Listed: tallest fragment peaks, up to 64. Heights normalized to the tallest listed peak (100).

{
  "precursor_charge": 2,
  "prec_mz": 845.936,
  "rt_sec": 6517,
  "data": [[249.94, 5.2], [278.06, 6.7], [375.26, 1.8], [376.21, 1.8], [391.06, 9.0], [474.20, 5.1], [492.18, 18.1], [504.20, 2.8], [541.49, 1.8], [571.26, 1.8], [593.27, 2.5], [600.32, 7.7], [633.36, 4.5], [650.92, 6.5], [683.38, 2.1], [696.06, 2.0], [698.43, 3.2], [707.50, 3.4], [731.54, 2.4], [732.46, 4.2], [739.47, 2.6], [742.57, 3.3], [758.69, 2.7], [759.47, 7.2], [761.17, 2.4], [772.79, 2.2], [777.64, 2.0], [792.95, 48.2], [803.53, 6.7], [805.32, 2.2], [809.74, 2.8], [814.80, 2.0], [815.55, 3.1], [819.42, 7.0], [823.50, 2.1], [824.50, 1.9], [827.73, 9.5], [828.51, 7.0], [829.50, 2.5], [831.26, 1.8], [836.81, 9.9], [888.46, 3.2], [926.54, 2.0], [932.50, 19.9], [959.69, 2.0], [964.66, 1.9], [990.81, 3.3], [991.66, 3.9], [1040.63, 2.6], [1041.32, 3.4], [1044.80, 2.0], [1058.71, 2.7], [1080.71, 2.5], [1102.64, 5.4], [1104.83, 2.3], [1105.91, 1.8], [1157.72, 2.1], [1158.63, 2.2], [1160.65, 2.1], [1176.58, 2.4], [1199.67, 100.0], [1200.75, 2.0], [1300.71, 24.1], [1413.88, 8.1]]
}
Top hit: (+57.02)-GYLTPGIEAVEETVR
Confidence: 0.70
Competing matches: nothing close
Annotation: 278.06 = b(2); 375.26 = y(3); 391.06 = b(3); 474.20 = b(4)-H2O; 492.18 = b(4); 504.20 = y(4); 571.26 = b(5)-H2O; 600.32 = y(11)²⁺; 633.36 = y(5); 650.92 = y(12)²⁺; 707.50 = y(13)²⁺; 731.54 = a(7); 732.46 = y(6); 759.47 = b(7); 803.53 = y(7); 836.81 = p-H2O²⁺; 888.46 = b(8); 932.50 = y(8); 1040.63 = b(10)-H2O; 1058.71 = b(10); 1102.64 = y(10); 1199.67 = y(11); 1200.75 = y(11) isotope; 1300.71 = y(12); 1413.88 = y(13)

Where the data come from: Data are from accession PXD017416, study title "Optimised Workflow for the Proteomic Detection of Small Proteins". Biological source: Bacillus subtilis subsp. subtilis str. 168. It compares small protein enrichment on small-pore solid phase material, alternative proteases to trypsin (Lys-C, Arg-C, chymotrypsin) and a proteogenomic search database, and applies the protocol to cells grown under 14 conditions. Sample conditions: strain: 168 trp+; material: cells; extract: trypsin digest; method: LTQ Orbitrap Elite, CID. The sample was digested using trypsin. These are CID spectra. Expect fragment mass errors of up to 0.5 m/z.